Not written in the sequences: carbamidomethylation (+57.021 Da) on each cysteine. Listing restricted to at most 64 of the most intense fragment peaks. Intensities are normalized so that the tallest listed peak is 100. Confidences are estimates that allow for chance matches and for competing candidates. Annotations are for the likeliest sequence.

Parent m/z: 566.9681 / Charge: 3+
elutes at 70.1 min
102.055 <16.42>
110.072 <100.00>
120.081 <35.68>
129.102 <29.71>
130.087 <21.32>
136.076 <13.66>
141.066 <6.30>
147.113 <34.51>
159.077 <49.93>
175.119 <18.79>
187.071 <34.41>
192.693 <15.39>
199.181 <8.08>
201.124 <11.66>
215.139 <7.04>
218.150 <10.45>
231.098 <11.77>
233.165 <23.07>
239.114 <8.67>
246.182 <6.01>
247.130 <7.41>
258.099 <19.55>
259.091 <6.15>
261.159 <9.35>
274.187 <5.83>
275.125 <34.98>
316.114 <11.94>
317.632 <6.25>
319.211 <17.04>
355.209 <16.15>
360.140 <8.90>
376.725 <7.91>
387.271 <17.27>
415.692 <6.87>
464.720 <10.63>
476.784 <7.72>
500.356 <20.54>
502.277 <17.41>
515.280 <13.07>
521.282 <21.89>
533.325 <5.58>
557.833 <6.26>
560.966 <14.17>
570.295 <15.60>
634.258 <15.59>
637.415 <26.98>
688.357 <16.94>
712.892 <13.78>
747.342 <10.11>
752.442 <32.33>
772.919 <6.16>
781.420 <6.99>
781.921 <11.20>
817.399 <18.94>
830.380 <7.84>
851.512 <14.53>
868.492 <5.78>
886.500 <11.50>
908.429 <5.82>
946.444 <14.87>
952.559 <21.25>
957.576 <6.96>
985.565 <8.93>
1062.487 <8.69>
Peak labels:
- y1 +R, 175.12
- y2 +V, 274.19
- y3 +L, 387.27
- y4 +L, 500.36
- y5 +H, 637.42
- y5^2, 319.21
- y6 +D, 752.44
- y6^2, 376.73
- y7 +V, 851.51
- y8 +T, 952.56
- y8^2, 476.78
- y9^2 +I, 533.33
- y12^2 +TEE, 712.89
- y13^2 +H, 781.42
- y13^3, 521.28
- b2 +HH, 275.13
- b5 +TEE, 634.26
- b5^2, 317.63
- b6 +I, 747.34
- b9 +TVD, 1062.49
- b7-18, 830.38
- b7-18^2, 415.69
- a2, 247.13
- p-18^3, 560.97
- internal TV, 201.12
- internal IT, 215.14
- internal TE, 231.10
- internal HT, 239.11
- internal EE, 259.09
- internal TEE, 360.14
- imm(E), 102.06
- imm(H), 110.07
- y13^2+i, 781.92
Peptide call: HHTEEITVDHLLVR
Posterior probability: 99%
Mods: none
Molecular formula: C74H119N23O23
Calculated monoisotopic mass: 1697.8849 Da
Error: -1.4 ppm
Intensity explained: 51%
Protein's organism: Homo sapiens
Precursor neutral mass: 1697.882 Da
Order not fixed by the main ion series: T3-E5

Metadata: Species sampled: Homo sapiens. The digestion used trypsin. The technique used to fragment the peptides was HCD.